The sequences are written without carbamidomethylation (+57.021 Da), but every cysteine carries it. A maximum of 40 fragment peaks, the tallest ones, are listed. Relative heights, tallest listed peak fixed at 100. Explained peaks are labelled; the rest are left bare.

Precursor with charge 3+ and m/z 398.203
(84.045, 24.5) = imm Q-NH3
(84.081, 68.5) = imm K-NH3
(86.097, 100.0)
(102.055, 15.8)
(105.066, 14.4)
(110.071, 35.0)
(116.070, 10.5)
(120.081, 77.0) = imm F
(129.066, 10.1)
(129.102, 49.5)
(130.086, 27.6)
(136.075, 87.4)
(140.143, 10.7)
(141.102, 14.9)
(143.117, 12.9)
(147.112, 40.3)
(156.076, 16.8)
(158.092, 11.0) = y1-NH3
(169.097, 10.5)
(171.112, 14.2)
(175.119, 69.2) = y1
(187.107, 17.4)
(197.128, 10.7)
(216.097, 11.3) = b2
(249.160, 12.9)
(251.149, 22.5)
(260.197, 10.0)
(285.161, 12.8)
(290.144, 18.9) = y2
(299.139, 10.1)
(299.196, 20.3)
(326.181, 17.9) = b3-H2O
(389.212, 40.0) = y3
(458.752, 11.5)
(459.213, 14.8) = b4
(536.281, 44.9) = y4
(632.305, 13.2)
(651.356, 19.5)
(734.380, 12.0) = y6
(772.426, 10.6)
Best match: SQKDPTFVDR (prob. 99%)
Modifications: none
Calculated mass: 1191.5884 Da
Explained intensity: 39%
Backbone bonds with an ion: 6 of 9
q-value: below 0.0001
Observed mass: 1191.587 Da
Order not shown by the fragments: S1-Q2, K3-D4, P5-T6

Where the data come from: Organism(s): Danio rerio. Protein cleavage by trypsin. The experiment used Q Exactive as its mass spectrometer.